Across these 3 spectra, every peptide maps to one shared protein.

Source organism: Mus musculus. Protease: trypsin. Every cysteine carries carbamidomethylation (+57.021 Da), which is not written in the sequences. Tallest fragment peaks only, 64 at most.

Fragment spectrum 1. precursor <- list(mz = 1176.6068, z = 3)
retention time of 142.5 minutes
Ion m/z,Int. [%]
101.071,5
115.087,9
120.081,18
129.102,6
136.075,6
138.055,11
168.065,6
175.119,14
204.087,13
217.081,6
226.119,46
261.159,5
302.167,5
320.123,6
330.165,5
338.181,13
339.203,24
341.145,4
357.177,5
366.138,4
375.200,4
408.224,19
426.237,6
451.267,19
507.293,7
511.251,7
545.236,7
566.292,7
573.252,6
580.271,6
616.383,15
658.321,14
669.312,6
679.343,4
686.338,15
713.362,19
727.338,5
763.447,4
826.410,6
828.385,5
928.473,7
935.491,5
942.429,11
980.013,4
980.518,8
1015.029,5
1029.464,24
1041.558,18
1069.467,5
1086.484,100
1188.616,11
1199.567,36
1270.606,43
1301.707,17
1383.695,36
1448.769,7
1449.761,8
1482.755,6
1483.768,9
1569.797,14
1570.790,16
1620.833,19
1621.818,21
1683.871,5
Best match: SELENIKNIFIFGDPQLSVIALGSNDFDIYR (0.99)
Labelled peaks:
175.12 y_1
338.18 y_2
451.27 y_3
566.29 y_4
713.36 y_5
828.39 y_6
942.43 y_7
1029.46 y_8
1086.48 y_9
1199.57 y_10
1270.61 y_11
1383.70 y_12
1482.76 y_13
1569.80 y_14
217.08 b_2
330.17 b_3
573.25 b_5
686.34 b_6
928.47 b_8
1041.56 b_9
1188.62 b_10
1301.71 b_11
1448.77 b_12
1620.83 b_14
980.01 b_17^2+
1069.47 y_9-NH3
669.31 b_6-NH3
302.17 a_3
226.12 int PQ
261.16 int IF
320.12 int FGD
339.20 int PQL
341.15 int DPQ
357.18 int LEN
375.20 int NIF
426.24 int PQLS
101.07 imm(Q)
120.08 imm(F)
136.08 imm(Y)
980.52 b_17^2+ 13C
1449.76 b_12 13C
1483.77 y_13 13C
1570.79 y_14 13C

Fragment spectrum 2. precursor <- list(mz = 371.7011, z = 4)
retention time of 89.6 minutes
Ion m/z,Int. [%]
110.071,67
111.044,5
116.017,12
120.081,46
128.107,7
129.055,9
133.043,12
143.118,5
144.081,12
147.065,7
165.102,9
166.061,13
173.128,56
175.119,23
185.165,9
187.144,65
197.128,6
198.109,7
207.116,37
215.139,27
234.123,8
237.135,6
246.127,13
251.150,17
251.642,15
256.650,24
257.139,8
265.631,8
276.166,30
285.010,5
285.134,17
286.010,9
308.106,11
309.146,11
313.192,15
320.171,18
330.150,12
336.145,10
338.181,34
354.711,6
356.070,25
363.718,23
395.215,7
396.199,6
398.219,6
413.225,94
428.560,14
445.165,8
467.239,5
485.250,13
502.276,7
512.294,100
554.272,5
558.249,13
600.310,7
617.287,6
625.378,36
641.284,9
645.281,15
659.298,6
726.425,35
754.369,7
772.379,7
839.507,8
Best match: SIHFCITLVHTR (0.99)
Labelled peaks:
175.12 y_1
276.17 y_2
413.23 y_3
207.12 y_3^2+
512.29 y_4
256.65 y_4^2+
625.38 y_5
313.19 y_5^2+
726.43 y_6
363.72 y_6^2+
839.51 y_7
428.56 y_10^3+
338.18 b_3
485.25 b_4
645.28 b_5
395.22 y_3-H2O
396.20 y_3-NH3
198.11 y_3-H2O^2+
354.71 y_6-H2O^2+
320.17 b_3-H2O
467.24 b_4-H2O
234.12 b_4-H2O^2+
173.13 a_2
617.29 a_5
187.14 int IT-CO
197.13 int IT-H2O
215.14 int IT
237.14 int VH
251.15 int IH
257.14 int HF-CO
285.13 int HF
308.11 int FC
398.22 int IHF
445.17 int HFC
558.25 int IHFC
110.07 imm(H)
120.08 imm(F)
133.04 imm(C(cam))

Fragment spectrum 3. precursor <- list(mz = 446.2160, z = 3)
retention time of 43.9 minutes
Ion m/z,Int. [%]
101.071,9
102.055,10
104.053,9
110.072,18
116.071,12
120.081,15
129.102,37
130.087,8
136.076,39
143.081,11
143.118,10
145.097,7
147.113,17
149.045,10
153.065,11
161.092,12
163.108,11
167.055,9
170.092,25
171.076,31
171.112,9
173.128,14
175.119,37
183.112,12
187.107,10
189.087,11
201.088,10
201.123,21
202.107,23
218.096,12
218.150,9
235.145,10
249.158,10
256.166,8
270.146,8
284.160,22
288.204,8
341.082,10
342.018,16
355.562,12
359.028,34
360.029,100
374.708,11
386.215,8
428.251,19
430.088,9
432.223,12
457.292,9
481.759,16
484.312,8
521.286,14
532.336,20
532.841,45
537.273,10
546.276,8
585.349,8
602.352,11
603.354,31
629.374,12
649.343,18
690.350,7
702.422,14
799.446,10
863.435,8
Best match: NMEVDVQAM[Oxidation]KR (0.99)
Labelled peaks:
175.12 y_1
521.29 y_4
649.34 y_5
374.71 y_6^2+
863.44 y_7
432.22 y_7^2+
481.76 y_8^2+
546.28 y_9^2+
585.35 y_5-CH4SO
799.45 y_7-CH4SO
537.27 y_9-H2O^2+
218.10 a_2
101.07 imm(Q)
102.06 imm(E)
104.05 imm(M)

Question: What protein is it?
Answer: Sphingosine-1-phosphate lyase 1 (Sgpl1, Q8R0X7).

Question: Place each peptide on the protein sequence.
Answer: NMEVDVQAMKR (264-274), SELENIKNIFIFGDPQLSVIALGSNDFDIYR (432-462), SIHFCITLVHTR (482-493).

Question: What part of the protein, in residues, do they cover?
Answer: In residues: 54 of 568, or 10%.